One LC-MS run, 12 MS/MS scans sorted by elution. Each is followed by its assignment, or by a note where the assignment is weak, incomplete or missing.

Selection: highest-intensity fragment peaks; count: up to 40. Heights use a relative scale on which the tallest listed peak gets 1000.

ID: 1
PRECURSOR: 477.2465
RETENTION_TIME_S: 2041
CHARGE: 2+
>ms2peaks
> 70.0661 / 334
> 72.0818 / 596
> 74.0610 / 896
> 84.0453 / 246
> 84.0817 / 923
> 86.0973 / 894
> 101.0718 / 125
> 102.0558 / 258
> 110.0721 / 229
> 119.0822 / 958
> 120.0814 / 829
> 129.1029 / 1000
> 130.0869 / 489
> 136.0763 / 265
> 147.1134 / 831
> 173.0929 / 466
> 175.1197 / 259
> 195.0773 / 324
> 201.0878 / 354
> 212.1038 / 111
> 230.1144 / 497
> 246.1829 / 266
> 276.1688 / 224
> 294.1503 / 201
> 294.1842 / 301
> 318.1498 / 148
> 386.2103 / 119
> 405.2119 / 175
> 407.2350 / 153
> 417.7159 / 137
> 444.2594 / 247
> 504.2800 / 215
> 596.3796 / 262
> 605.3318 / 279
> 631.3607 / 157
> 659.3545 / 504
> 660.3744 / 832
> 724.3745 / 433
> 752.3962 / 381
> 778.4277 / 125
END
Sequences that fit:
  TQGLM(+31.99)IMK - 0.20
  AEFTVETR via the M+1 peak - 0.15
  TQGLMIM(+31.99)K - 0.15
Peak assignments for the first candidate: a1 at 74.0610, Q-NH3 immonium at 84.0453, K-NH3 immonium at 84.0817, L/I immonium at 86.0973, Q immonium at 101.0718, y1-H2O at 129.1029, y1-NH3 at 130.0869, y1 at 147.1134, b2-H2O at 212.1038, b2 at 230.1144, y6 at 724.3745

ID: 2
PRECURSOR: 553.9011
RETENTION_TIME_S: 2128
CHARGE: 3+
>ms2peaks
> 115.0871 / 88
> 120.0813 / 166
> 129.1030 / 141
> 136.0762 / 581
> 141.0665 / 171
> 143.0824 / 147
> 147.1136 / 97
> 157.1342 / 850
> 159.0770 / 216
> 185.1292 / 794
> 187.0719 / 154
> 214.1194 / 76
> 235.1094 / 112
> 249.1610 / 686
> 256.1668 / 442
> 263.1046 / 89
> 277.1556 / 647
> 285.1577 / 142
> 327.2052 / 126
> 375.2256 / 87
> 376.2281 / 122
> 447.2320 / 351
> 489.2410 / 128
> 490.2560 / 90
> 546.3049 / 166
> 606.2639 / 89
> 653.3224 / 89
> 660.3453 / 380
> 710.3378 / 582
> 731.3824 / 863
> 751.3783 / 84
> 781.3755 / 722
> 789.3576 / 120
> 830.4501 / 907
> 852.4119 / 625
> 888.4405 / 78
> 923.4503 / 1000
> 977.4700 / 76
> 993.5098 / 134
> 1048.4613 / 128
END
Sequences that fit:
  GEDFYC(+57.02)VTC(+71.04)HETK - 0.35
Peak assignments: F immonium at 120.0813, y1-H2O at 129.1030, Y immonium at 136.0762, y1 at 147.1136, a2 at 159.0770, b2 at 187.0719, y9++ at 606.2639, y6 at 789.3576, y8 at 1048.4613

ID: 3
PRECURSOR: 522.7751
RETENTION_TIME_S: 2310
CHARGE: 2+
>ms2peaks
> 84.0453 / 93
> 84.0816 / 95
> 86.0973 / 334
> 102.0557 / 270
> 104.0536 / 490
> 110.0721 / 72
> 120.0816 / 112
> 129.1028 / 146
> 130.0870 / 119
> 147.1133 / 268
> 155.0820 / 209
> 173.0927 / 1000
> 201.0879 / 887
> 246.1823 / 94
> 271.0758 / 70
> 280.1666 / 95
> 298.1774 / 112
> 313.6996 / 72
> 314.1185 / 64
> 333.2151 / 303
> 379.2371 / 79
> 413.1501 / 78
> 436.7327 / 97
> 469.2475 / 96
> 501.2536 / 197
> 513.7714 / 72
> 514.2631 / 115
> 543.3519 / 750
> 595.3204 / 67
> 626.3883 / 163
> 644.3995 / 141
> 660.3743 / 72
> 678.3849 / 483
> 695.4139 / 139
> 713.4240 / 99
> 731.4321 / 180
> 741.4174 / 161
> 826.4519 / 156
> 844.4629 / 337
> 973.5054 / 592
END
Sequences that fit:
  AEMST(-18.01)PLSVK - 0.40
  AEMS(-18.01)TPLSVK - 0.35
The peaks do not settle the modification site.
Peak assignments for the first candidate: E-H2O immonium at 84.0453, K-NH3 immonium at 84.0816, L/I immonium at 86.0973, E immonium at 102.0557, M immonium at 104.0536, y1-H2O at 129.1028, y1-NH3 at 130.0870, y1 at 147.1133, a2 at 173.0927, b2 at 201.0879, y2 at 246.1823, int. PLS-H2O at 280.1666, int. PLS at 298.1774, y6++ at 313.6996, b3-H2O at 314.1185, y3 at 333.2151, precursor-H2O++ at 513.7714, precursor-NH3++ at 514.2631, y5 at 543.3519, y6 at 626.3883, y7-H2O at 695.4139, y7 at 713.4240, y8-H2O at 826.4519, y8 at 844.4629, y9 at 973.5054

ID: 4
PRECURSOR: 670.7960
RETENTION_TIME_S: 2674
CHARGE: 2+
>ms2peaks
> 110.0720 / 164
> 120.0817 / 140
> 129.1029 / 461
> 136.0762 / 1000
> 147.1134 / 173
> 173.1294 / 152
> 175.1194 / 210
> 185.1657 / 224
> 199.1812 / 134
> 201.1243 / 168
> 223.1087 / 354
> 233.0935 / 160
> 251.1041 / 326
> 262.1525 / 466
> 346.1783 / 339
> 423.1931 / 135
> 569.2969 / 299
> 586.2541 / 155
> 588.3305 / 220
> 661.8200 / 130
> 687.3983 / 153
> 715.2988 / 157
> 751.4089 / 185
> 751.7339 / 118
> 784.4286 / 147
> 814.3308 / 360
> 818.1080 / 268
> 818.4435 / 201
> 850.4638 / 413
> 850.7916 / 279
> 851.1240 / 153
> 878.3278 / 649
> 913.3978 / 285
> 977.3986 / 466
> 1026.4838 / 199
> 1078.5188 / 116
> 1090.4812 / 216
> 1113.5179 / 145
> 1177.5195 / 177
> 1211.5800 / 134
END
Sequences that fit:
  YSLVM(+31.99)EYM(+15.99)EK - 0.90
Bonds covered: 8 of 9
Protein: Receptor-interacting serine/threonine-protein kinase 1 (RIPK1, Q13546)
Location: 88-97
Order not fixed by the main ion series: M8-E9
Peak assignments: y1-H2O at 129.1029, Y immonium at 136.0762, y1 at 147.1134, int. SL-CO at 173.1294, int. SL at 201.1243, a2 at 223.1087, b2-H2O at 233.0935, b2 at 251.1041, b3-H2O at 346.1783, y3 at 423.1931, y4 at 586.2541, y5 at 715.2988, y6-CH4SO at 814.3308, y6 at 878.3278, y7-CH4SO at 913.3978, y7 at 977.3986, y8-CH4SO at 1026.4838, y8 at 1090.4812, y9-CH4SO at 1113.5179, y9 at 1177.5195

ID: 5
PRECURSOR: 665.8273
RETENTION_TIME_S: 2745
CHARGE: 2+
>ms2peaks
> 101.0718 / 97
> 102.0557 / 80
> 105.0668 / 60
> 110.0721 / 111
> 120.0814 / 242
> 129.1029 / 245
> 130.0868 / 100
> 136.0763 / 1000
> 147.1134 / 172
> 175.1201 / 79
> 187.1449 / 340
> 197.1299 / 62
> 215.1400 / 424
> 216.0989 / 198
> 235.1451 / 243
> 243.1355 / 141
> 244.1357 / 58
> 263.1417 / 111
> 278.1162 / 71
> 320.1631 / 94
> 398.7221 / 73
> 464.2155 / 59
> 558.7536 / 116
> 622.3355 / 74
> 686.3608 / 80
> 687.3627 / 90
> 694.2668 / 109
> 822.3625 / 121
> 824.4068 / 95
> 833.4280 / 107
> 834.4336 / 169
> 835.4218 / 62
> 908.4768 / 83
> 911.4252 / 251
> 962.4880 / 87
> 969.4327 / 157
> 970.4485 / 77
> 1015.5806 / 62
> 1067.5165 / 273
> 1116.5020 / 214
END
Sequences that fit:
  TIFFKDDGN(-17.03)YK - 0.70
Peak assignments: F immonium at 120.0814, y1-H2O at 129.1029, y1-NH3 at 130.0868, Y immonium at 136.0763, y1 at 147.1134, a2 at 187.1449, b2-H2O at 197.1299, b2 at 215.1400, y4 at 464.2155, y9++ at 558.7536, y6 at 694.2668, y7 at 822.3625, y8 at 969.4327, y9 at 1116.5020

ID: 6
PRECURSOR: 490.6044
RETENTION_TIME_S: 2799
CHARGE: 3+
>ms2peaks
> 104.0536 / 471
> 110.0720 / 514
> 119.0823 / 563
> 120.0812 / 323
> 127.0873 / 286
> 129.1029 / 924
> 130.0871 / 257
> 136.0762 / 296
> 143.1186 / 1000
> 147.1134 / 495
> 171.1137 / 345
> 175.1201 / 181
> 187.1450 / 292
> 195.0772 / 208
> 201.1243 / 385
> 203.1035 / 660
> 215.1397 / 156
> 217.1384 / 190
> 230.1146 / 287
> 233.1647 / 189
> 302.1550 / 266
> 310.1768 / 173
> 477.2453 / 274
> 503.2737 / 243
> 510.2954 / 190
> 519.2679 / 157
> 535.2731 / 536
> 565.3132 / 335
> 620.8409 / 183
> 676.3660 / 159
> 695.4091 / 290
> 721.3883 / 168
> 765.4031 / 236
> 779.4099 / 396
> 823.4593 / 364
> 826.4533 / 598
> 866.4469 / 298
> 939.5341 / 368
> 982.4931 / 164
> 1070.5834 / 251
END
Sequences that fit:
  TQGLMIMK(+57.02)TVYK - 0.90
Bonds covered: 8 of 11
Protein: Receptor-interacting serine/threonine-protein kinase 1 (RIPK1, Q13546)
Location: 38-49
Order not fixed by the main ion series: T1-Q2, G3-L4, T9-V10
Peak assignments: M immonium at 104.0536, y1-H2O at 129.1029, y1-NH3 at 130.0871, Y immonium at 136.0762, y1 at 147.1134, b2 at 230.1146, int. GLM at 302.1550, y2 at 310.1768, y4 at 510.2954, y10++ at 620.8409, y11-NH3++ at 676.3660, y5 at 695.4091, y6 at 826.4533, y7 at 939.5341, y8 at 1070.5834

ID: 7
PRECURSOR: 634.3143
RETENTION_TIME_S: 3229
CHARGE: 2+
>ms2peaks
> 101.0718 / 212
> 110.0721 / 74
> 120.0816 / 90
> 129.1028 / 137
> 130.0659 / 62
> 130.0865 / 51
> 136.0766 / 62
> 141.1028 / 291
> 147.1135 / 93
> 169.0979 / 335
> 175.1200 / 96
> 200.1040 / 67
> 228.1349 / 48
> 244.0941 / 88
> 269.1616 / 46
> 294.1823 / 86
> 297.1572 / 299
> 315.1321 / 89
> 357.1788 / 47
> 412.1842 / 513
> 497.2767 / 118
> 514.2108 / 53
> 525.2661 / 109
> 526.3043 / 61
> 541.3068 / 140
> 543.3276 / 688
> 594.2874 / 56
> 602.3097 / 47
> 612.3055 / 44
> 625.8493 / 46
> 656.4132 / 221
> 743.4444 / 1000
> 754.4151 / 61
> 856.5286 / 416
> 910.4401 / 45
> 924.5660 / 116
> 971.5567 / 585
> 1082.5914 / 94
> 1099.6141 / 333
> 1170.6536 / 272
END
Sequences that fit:
  M(+15.99)VNH(+15.99)FIAEFK - 0.40
Peak assignments: H immonium at 110.0721, F immonium at 120.0816, y1-H2O at 129.1028, y1-NH3 at 130.0865, y1 at 147.1135, y2 at 294.1823, b3-CH4SO at 297.1572, b4 at 514.2108, precursor-CH4SO++ at 602.3097, y6 at 754.4151, b8-CH4SO at 910.4401

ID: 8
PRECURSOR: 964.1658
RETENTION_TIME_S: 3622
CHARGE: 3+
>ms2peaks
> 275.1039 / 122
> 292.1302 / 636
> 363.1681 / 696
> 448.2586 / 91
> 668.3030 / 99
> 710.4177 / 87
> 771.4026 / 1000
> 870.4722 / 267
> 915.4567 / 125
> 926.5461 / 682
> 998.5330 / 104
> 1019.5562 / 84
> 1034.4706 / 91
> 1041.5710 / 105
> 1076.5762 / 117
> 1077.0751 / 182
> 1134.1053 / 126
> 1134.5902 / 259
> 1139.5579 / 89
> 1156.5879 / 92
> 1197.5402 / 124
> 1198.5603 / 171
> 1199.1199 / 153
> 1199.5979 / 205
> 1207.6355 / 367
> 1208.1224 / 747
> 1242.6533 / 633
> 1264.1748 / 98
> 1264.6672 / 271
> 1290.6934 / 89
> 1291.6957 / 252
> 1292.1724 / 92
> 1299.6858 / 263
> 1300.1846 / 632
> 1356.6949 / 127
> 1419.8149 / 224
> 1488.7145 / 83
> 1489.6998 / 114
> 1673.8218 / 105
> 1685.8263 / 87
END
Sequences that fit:
  YQAIFDN(+0.98)TTSLTDKHLDPIRENLGK - 0.80
Peak assignments: b2-NH3 at 275.1039, b2 at 292.1302, b3 at 363.1681, y12++ at 710.4177, y8 at 926.5461, y18++ at 1019.5562, y9 at 1041.5710, y19++ at 1077.0751, y20++ at 1134.5902, y21-H2O++ at 1199.1199, y21-NH3++ at 1199.5979, y21++ at 1208.1224, y22++ at 1264.6672, y11 at 1291.6957, y23++ at 1300.1846, y12 at 1419.8149

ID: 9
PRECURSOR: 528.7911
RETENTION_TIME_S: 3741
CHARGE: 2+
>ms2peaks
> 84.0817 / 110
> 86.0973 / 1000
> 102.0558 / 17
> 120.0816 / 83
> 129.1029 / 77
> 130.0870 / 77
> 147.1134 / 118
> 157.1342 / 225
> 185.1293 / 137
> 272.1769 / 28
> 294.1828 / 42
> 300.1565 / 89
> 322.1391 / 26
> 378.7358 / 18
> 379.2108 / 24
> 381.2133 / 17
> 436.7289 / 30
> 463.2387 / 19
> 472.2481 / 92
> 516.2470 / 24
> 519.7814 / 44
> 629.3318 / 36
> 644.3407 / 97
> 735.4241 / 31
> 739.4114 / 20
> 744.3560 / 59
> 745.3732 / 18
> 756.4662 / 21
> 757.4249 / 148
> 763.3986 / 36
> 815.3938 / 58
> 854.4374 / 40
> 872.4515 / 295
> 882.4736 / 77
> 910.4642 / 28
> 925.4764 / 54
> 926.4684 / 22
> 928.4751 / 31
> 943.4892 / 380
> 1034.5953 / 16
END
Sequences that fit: not identified

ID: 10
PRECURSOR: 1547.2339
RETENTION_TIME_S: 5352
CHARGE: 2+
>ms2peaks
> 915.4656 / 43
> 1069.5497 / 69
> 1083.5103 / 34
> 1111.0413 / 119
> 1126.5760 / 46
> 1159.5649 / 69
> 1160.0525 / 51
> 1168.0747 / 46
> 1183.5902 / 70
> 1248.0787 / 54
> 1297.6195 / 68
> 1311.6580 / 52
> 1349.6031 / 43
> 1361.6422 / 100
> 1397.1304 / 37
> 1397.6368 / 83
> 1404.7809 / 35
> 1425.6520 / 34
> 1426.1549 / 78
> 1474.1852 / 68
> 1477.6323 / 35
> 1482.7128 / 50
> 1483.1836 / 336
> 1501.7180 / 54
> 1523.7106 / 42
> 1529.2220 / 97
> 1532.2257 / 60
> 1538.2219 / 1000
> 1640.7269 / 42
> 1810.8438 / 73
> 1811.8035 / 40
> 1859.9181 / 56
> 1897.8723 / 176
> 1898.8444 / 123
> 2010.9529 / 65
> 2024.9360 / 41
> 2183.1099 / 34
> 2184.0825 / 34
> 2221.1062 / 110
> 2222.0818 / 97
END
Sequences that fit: unidentified

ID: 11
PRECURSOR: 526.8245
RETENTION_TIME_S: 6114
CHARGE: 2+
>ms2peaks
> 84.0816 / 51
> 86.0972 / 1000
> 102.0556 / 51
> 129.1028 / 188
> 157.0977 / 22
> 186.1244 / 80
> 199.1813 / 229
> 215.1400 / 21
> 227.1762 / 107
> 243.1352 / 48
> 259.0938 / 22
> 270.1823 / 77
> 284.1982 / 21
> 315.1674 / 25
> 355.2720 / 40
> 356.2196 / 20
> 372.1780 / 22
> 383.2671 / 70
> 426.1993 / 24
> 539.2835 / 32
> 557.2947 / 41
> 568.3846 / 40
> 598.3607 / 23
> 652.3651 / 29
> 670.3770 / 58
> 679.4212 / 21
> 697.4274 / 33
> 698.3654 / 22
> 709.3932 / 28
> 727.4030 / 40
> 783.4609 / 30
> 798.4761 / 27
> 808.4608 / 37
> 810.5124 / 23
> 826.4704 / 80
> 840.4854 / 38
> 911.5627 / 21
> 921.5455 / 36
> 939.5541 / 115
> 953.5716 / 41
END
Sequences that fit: none found

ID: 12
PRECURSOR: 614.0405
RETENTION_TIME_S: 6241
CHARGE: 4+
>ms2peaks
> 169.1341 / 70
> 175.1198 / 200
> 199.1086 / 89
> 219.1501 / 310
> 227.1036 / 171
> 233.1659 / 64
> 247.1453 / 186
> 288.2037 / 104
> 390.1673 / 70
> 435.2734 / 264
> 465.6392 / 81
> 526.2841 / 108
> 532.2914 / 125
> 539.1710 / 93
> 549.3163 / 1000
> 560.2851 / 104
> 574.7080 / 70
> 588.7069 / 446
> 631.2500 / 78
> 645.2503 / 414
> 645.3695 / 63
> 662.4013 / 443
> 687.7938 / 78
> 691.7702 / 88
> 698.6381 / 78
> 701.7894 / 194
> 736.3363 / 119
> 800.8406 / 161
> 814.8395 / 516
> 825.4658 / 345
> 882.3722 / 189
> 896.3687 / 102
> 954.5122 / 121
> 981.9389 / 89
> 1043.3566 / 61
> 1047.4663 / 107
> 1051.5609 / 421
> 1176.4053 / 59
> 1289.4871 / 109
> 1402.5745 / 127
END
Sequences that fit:
  VFIMDNC(+57.02)EELIPEYLNFIR + a potassium ion in place of a proton (+37.956 Da) (site open) - 0.90
Protein: Heat shock protein HSP 90-alpha (HSP90AA1, P07900)
Location: 368-386
Peak assignments: y1 at 175.1198, int. PE-CO at 199.1086, a2 at 219.1501, int. PE at 227.1036, b2 at 247.1453, y2 at 288.2037, int. PEY at 390.1673, y3 at 435.2734, y8++ at 526.2841, y4-NH3 at 532.2914, y4 at 549.3163, y5-NH3 at 645.3695, y5 at 662.4013, y6 at 825.4658, y7 at 954.5122, y15++ at 981.9389, y16++ at 1047.4663, y8 at 1051.5609, b9 at 1176.4053, b11 at 1402.5745

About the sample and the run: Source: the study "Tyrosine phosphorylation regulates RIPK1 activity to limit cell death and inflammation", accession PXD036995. Species of origin: Homo sapiens. The study asks how tyrosine phosphorylation of RIPK1 regulates TNF-induced cell death and inflammation. For the proteomics part, Flag-tagged human RIPK1 was overexpressed in HEK293T cells and immunoprecipitated to identify associated proteins, including candidate kinases, by LC-MS/MS of excised gel bands. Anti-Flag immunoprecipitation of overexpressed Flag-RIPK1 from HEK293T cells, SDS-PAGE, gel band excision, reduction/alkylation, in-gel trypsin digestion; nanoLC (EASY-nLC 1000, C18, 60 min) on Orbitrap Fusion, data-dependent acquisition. Proteolysis was carried out with trypsin. The measurements used Orbitrap Fusion as the mass spectrometer and HCD for fragmentation.